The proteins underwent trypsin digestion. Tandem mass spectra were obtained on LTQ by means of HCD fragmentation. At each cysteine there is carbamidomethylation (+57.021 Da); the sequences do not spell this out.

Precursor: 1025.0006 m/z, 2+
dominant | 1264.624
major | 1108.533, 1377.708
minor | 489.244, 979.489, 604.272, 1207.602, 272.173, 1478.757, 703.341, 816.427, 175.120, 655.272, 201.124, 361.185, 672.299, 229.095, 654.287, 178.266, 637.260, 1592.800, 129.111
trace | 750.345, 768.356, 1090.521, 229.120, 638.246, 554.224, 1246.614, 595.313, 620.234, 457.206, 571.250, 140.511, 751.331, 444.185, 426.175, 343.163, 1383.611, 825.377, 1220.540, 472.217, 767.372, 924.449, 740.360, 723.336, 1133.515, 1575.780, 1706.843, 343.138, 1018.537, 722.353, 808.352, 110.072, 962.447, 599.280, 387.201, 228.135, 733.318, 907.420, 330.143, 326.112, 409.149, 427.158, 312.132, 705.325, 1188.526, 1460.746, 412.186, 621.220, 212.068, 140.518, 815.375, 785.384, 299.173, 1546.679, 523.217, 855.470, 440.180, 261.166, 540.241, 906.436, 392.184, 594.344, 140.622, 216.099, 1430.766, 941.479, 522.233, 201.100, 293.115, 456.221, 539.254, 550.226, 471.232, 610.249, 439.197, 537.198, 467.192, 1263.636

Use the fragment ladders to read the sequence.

For precursor m/z 1025.0006 and charge 2+: neutral mass 2047.987 Da.

The y series goes from the C-terminus, and its starting value is water plus a proton (19.018):
y1 175.120: +156.102 = R
y 361.185: +186.065 = possibly W, or A + D, or E + G (order not shown)
y 489.244: +128.059 = Q
y 604.272: +115.028 = D
y 703.341: +99.069 = V
y 816.427: +113.086 = L/I
y 979.489: +163.062 = Y
y 1108.533: +129.044 = E
y 1207.602: +99.069 = V
y 1264.624: +57.022 = G
y 1377.708: +113.084 = L/I
y 1478.757: +101.049 = T
y 1592.800: +114.043 = N
y 1706.843: +114.043 = N
Going from the last y ion to the whole peptide (MH+): 342.15 = an unassigned stretch

The b-ion series, read from the N-terminus, with a start of 1.007 (one proton):
b2 229.120: +228.113 = possibly D + L/I, or E + V, or M + P (order not shown)
b3 343.163: +114.043 = N
b4 457.206: +114.043 = N
b5 571.250: +114.044 = N
b6 672.299: +101.049 = T
b7 785.384: +113.085 = L/I
b 941.479: +156.095 = possibly R, or G + V (order not shown)

Together the steps give (228.113 Da)NNNTLGVEYLVDQ(186.065 Da)R, with each open stretch written as its mass. L stands for leucine or isoleucine, which have the same mass.

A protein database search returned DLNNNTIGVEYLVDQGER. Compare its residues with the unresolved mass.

228.113 Da is DL, whose residues add up to 228.111.
186.065 Da is GE, whose residues add up to 186.064.
The peptide's calculated mass is 2047.981 Da.

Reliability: secure
Fragment assignments: 175.120 (y1); 201.100 (internal NN-CO); 201.124 (a2); 216.099 (internal NT); 228.135 (internal LN); 229.095 (internal NN); 229.120 (b2); 312.132 (internal NNT-H2O); 330.143 (internal NNT); 343.138 (internal NNN); 343.163 (b3); 361.185 (y3); 439.197 (b4-H2O); 440.180 (b4-NH3); 444.185 (internal NNNT); 456.221 (internal LNNN); 457.206 (b4); 471.232 (y4-H2O); 472.217 (y4-NH3); 489.244 (y4); 554.224 (b5-NH3); 571.250 (b5); 604.272 (y5); 654.287 (b6-H2O); 655.272 (b6-NH3); 672.299 (b6); 703.341 (y6); 767.372 (b7-H2O); 768.356 (b7-NH3); 785.384 (b7); 816.427 (y7); 825.377 (b8-NH3); 924.449 (b9-NH3); 941.479 (b9); 979.489 (y8); 1090.521 (y9-H2O); 1108.533 (y9); 1207.602 (y10); 1246.614 (y11-H2O); 1264.624 (y11); 1377.708 (y12); 1460.746 (y13-H2O); 1478.757 (y13); 1575.780 (y14-NH3); 1592.800 (y14); 1706.843 (y15)
Looks chimeric with: EYVLYYSPELYEDPDR, charge 2, m/z 1025.97; its peaks: 293.115 (b2); 387.201 (y3); 392.184 (b3); 907.420 (y7); 1133.515 (y9); 1383.611 (y11); 1546.679 (y12)